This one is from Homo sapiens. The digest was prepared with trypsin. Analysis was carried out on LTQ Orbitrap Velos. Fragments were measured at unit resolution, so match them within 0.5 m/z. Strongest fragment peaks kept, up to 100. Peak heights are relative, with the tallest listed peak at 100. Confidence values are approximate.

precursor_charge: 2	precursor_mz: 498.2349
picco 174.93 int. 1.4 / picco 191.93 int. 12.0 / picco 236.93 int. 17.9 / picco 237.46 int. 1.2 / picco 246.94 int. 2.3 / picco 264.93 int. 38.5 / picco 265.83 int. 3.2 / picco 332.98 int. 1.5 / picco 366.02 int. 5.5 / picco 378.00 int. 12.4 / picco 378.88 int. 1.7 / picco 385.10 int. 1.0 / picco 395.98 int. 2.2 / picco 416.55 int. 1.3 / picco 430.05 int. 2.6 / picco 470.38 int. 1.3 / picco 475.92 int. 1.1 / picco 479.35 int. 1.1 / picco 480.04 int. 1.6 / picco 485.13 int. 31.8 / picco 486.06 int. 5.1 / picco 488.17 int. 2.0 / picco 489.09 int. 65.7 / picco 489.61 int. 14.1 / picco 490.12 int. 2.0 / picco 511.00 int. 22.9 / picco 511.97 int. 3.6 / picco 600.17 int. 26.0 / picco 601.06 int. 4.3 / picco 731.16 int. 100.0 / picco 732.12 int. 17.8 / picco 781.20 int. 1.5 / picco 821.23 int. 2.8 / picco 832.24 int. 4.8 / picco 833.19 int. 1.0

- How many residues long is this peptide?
  A total of 8 residues.

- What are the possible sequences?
  YTMDPNVR [99%]

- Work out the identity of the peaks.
  174.93: y1+
236.93: a2+
246.94: b2-H2O+
264.93: b2+
366.02: y6++
378.00: b3-H2O+
378.88: b3-H2O+ isotope
395.98: b3+
485.13: y4+
486.06: y4+ isotope
489.09: prec-H2O++
511.00: b4+
511.97: b4+ isotope
600.17: y5+
601.06: y5+ isotope
731.16: y6+
732.12: y6+ isotope
821.23: b7+
832.24: y7+
833.19: y7+ isotope

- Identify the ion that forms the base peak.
  The ion y6+ gives the peak at m/z 731.16; it corresponds to the last 6 residues (MDPNVR), charge 1+.

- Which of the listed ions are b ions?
  b2, b3, b4 and b7.

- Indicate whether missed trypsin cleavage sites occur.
  There are none.

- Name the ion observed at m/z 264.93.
  m/z: 264.93 | Ion: b2+ | Description: the first 2 residues (YT), charge 1+